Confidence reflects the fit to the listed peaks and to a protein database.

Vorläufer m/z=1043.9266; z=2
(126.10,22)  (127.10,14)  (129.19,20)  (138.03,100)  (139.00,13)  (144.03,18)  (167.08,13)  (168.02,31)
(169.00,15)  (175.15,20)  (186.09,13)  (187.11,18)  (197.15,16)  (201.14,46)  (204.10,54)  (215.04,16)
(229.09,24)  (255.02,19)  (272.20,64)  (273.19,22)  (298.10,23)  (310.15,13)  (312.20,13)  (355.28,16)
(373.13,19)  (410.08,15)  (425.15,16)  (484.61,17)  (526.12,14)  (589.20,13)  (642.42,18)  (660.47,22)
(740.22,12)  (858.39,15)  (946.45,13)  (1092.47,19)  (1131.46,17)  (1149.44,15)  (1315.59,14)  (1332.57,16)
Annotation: none made
Assignment: none found

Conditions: The material is from Mus musculus. The peptides were measured on Orbitrap Fusion Lumos. Fragments were measured at unit resolution, so match them within 0.5 m/z.